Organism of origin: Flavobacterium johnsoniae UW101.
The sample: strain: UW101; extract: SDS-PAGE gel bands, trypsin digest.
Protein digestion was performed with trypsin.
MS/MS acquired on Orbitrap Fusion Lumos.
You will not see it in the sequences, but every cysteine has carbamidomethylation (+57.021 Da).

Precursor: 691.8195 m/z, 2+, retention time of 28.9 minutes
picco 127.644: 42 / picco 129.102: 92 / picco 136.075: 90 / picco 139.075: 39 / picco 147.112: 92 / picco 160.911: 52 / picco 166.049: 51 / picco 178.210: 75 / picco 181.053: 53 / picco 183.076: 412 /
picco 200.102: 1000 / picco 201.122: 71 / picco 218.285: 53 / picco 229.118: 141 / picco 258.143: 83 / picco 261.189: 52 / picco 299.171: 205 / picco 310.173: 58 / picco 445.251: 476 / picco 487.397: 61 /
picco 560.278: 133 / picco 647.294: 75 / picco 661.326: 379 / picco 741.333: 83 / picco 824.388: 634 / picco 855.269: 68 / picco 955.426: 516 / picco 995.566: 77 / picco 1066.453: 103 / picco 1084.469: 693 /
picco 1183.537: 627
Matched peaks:
445.251,y4
560.278,y5 +D
661.326,y6 +T
824.388,y7 +Y
955.426,y8 +M
1084.469,y9 +E
1183.537,y10 +V
200.102,b2 +AQ
299.171,b3 +V
1066.453,y9-H2O
647.294,y11-H2O++
183.076,b2-NH3
201.122,internal VE-CO
229.118,internal VE
136.075,Y immonium
Possible sequences: {"AQVEMYTDGNVR": "very high, 99%"}
Share of listed intensity explained: 84%; Cleavages seen: 7 of 11; Protein's organism: Flavobacterium johnsoniae; Precursor neutral mass: 1381.624 Da